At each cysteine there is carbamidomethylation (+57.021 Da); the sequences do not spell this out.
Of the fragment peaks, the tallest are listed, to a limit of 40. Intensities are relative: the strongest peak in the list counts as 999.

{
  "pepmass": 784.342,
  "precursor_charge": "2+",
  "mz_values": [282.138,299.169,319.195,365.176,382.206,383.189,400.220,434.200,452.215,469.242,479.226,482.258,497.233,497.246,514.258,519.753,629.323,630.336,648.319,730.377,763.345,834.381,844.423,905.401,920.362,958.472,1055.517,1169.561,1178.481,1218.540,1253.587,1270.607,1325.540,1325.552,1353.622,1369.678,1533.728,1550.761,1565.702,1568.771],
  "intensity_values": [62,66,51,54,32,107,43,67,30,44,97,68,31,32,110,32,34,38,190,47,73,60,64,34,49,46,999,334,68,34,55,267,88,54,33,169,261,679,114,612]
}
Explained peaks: 648.32 = y6, 763.35 = y7 +D, 834.38 = y8 +A, 1178.48 = y11 +DND, 1325.55 = y12 +F, 920.36 = b8
Proposed sequence: IEFDNDADPTSESK (prob. 0.90)
Explained intensity: 9% | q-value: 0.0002 | Species: Homo sapiens | Neutral mass: 1566.669 Da

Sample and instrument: The origin of the sample is Homo sapiens. Protein cleavage by trypsin. The data come from timsTOF Pro. Fragment m/z values are singly charged equivalents where a charge could be assigned, and as recorded otherwise.